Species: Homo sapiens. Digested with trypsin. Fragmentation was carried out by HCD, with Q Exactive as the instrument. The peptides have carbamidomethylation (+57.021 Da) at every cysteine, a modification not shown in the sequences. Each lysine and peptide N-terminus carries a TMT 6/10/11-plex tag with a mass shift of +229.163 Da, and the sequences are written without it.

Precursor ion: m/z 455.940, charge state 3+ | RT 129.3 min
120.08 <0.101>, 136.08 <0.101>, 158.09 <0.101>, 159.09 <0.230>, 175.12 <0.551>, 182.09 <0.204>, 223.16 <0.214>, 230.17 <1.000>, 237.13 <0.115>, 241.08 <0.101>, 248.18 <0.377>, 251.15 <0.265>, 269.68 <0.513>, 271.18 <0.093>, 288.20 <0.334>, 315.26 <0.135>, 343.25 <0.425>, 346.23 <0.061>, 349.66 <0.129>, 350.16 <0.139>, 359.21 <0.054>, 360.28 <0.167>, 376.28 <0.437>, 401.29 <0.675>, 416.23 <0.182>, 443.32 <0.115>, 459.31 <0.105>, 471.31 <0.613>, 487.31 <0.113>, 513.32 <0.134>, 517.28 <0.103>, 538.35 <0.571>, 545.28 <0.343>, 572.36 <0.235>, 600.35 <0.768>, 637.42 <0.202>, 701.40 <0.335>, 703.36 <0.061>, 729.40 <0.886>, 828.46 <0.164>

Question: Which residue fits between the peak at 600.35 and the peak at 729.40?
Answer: The gap is 129.05, which matches glutamate (E), residue mass 129.04.

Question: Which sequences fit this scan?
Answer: LQEEVHLLR 99%

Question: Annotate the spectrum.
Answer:
mz,ion
175.12,y1
288.20,y2
401.29,y3
538.35,y4
269.68,y4++
637.42,y5
343.25,b1
471.31,b2
600.35,b3
729.40,b4
828.46,b5
158.09,y1-NH3
271.18,y2-NH3
315.26,a1
443.32,a2
572.36,a3
701.40,a4
223.16,internal HL-CO
237.13,internal VH
251.15,internal HL
230.17,intact tag